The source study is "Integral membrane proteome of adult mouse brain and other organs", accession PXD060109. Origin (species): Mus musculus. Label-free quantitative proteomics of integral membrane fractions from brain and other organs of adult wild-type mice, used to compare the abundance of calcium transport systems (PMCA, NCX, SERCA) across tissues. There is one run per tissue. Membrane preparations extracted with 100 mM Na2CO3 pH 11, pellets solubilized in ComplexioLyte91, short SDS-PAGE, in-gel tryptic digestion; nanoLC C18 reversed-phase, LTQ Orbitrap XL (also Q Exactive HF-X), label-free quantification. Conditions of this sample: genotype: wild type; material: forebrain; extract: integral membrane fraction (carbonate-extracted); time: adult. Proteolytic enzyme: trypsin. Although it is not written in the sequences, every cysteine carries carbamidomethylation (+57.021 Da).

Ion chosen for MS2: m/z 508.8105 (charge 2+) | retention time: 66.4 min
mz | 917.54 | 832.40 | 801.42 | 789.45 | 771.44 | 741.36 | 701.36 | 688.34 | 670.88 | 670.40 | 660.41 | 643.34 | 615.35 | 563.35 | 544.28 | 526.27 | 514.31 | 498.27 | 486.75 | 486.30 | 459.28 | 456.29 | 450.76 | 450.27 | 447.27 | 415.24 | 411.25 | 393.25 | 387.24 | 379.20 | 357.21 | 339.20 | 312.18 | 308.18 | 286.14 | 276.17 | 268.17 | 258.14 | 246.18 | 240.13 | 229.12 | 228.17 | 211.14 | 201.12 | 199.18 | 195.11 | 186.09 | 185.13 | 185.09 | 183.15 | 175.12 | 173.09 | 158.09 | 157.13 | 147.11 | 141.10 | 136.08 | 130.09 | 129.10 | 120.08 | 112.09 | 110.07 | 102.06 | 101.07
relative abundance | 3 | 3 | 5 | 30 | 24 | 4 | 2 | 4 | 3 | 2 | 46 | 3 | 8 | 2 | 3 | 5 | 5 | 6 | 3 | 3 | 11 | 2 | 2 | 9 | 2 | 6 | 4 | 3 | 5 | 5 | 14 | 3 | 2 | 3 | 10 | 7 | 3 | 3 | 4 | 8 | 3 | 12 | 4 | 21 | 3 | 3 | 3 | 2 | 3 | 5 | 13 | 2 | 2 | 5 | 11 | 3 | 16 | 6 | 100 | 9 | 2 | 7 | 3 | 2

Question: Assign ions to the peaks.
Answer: 102.06 immonium E; 120.08 immonium F; 129.10 y1-H2O; 130.09 y1-NH3; 147.11 y1; 211.14 b2-NH3; 228.17 b2; 246.18 y2; 268.17 internal PLG; 339.20 b3-H2O; 357.21 b3; 393.25 y3; 415.24 internal PLGF; 450.27 y4; 450.76 y8-NH3++; 459.28 y8++; 563.35 y5; 660.41 y6; 771.44 b7; 789.45 y7; 917.54 y8

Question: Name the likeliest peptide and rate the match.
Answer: VKEPLGFVK
Confidence: confident, 99%
Close rivals: none

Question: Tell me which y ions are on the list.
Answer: y1, y2, y3, y4, y5, y6, y7 and y8.

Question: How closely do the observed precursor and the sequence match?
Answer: Error in ppm: -0.2 (calculated m/z 508.8106).